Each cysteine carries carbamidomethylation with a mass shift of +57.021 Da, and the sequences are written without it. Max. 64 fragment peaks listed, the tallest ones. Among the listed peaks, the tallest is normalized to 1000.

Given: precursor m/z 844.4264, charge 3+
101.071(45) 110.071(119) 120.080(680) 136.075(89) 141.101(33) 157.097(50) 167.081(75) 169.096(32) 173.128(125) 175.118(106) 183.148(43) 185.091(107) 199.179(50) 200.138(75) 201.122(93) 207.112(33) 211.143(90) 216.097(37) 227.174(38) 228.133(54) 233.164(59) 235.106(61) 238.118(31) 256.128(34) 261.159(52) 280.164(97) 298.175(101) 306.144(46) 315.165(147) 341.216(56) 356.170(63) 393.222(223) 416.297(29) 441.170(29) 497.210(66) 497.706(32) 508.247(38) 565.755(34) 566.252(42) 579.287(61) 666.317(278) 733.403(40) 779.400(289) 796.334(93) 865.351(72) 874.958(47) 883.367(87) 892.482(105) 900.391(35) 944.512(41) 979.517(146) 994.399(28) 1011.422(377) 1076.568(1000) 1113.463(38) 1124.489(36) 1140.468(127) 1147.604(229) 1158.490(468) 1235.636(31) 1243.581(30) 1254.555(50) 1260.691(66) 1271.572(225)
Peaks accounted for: 175.118 -> y1 +R, 393.222 -> y3 +FA, 508.247 -> y4 +D, 579.287 -> y5 +A, 666.317 -> y6 +S, 779.400 -> y7 +L, 892.482 -> y8 +I, 979.517 -> y9 +S, 1076.568 -> y10 +P, 1147.604 -> y11 +A, 1260.691 -> y12 +I, 356.170 -> b3 +FAH, 796.334 -> b7, 883.367 -> b8 +S, 1011.422 -> b9 +Q, 1158.490 -> b10 +F, 1271.572 -> b11 +L, 865.351 -> b8-H2O, 994.399 -> b9-NH3, 497.210 -> b9-H2O^2, 497.706 -> b9-NH3^2, 1254.555 -> b11-NH3, 1243.581 -> a11, 141.101 -> int(AP-CO), 157.097 -> int(PS-CO), 167.081 -> int(PS-H2O), 169.096 -> int(AP), 173.128 -> int(SI-CO), 185.091 -> int(PS), 199.179 -> int(LI-CO), 201.122 -> int(SI), 216.097 -> int(SQ), 227.174 -> int(LI), 233.164 -> int(FL-CO), 238.118 -> int(APS-H2O), 256.128 -> int(APS), 261.159 -> int(FL), 280.164 -> int(PSI-H2O), 298.175 -> int(PSI), 441.170 -> int(PNND), 101.071 -> Imm-Q, 110.071 -> Imm-H, 120.080 -> Imm-F
Candidate: FAHPNNDSQFLIAPSILSADFAR - secure, 99%
Modifications: none
Formula: C115H171N31O34
Calculated mass: 2530.2605 Da
Error: -1.2 ppm
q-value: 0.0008
Observed mass: 2530.257 Da
Stretches of unproven order: F1-H3, P4-D7, F21-A22

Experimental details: Enzymatic digestion was performed using trypsin. Spectra were acquired on Q Exactive. Note that fragments of known charge are reported as if singly charged.